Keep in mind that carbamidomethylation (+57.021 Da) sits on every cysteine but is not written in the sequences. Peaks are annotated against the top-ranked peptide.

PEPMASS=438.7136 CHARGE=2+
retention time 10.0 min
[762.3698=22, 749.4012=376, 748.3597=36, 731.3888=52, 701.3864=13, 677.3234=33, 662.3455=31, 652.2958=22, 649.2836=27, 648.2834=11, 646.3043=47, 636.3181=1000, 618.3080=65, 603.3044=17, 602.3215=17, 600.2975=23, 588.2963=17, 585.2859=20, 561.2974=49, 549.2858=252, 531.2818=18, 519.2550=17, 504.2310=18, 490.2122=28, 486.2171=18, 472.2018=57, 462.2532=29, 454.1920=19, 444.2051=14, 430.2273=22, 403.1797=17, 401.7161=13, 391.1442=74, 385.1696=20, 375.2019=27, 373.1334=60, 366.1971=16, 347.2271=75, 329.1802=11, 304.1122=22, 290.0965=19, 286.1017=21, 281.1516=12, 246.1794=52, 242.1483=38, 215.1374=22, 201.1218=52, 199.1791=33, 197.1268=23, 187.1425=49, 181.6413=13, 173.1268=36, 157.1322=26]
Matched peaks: 519.2550 [y4], 677.3234 [y6], 748.3597 [y7]
Potential peptides:
1. GAAGTWGEK, probability 0.90
Modified residues: none | Monoisotopic mass: 875.4137 Da | Error: -1.2 ppm | Intensity explained: 3% | Backbone bonds with an ion: 3 of 8 | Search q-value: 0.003 | Measured neutral mass: 875.413 Da
Further peaks fit a co-eluting peptide: GALSSDTVK/2 at m/z 439.23, with 242.1483 [b3], 246.1794 [y2], 329.1802 [b4], 347.2271 [y3], 462.2532 [y4], 549.2858 [y5], 636.3181 [y6], 749.4012 [y7]

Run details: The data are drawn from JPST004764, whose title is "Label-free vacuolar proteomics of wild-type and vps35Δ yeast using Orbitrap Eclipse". The biological source of the sample is Saccharomyces cerevisiae. Recorded for this sample: strain: BY4741; material: isolated vacuoles; genotype: vps35 deletion; time: stationary phase. Digestion enzyme: trypsin. How were the spectra acquired? On Orbitrap Eclipse, using HCD.